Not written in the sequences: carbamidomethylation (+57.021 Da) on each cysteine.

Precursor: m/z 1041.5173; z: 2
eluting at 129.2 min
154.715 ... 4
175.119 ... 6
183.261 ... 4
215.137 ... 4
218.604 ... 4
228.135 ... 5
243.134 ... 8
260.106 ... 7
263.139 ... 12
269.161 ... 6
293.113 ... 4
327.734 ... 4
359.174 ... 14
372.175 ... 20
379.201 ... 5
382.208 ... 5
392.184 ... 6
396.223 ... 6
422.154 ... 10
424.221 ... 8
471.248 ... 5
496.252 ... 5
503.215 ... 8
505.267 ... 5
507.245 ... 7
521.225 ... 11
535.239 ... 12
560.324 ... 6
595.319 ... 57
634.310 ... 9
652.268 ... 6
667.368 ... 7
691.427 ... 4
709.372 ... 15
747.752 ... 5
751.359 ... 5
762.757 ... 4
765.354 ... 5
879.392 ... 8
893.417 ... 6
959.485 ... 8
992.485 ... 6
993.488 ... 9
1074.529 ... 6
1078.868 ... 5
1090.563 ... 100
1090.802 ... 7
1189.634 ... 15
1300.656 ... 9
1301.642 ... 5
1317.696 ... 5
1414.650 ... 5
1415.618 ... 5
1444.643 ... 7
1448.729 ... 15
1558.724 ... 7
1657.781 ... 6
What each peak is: 1090.56 -> y11; 595.32 -> y6; 372.18 -> b3; 1189.63 -> y12; 709.37 -> y7; 1448.73 -> y14; 359.17 -> VMQ internal; 263.14 -> YV internal; 535.24 -> b4; 521.23 -> EEYV internal; 422.15 -> EEY internal; 634.31 -> b5; 1300.66 -> y13-NH3; 243.13 -> b2; 507.25 -> a4; 260.11 -> MQ internal; 893.42 -> b7; 992.49 -> b8; 269.16 -> y2; 396.22 -> QVPA internal; 392.18 -> EYV internal; 765.35 -> b6; 496.25 -> PANVN internal; 1317.70 -> y13; 228.14 -> QV internal; 382.21 -> VPAN internal; 293.11 -> EY internal; 215.14 -> a2
Match: IEEYVMQVPANVNPGTAHL
Reliability: 0.99
Modified residues: none; Calculated monoisotopic mass: 2081.0252 Da; Matched intensity: 70%; Backbone bonds with an ion: 10 of 18; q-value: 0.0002; Source protein: Protease HtpX homolog (htpX, O67798); Species: Aquifex aeolicus; Precursor neutral mass: 2081.020 Da

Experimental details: Species of origin: Aquifex aeolicus. Proteins were cut into peptides with trypsin. The spectra come from Q Exactive, and fragmentation was by HCD.